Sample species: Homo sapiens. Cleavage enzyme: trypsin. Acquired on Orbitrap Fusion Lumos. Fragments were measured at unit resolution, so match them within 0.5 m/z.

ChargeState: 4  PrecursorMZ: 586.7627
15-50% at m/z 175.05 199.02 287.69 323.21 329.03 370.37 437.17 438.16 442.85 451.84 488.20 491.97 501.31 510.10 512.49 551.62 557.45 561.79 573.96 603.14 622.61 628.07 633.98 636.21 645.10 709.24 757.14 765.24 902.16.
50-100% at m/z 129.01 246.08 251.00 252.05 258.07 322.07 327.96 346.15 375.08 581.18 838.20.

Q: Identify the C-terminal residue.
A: Arginine, R.

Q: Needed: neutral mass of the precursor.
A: Subtract 1.00728 from the m/z and multiply the result by 4: 2343.022 Da.

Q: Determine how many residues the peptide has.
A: 20 residues long.

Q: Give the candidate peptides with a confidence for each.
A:
* ESM[Oxidation]DTINHASQLVEQAHDM[Oxidation]R, 99%

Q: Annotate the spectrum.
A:
y1	175.05
y2	322.07
y3	437.17
y4	573.96
y5	645.10
y7	902.16
b10++	551.62

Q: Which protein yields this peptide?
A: Laminin subunit alpha-4 (LAMA4, Q16363), residues 373 to 392.

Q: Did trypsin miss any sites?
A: It has none.

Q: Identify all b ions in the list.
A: b10.

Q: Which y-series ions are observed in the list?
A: y1, y2, y3, y4, y5 and y7.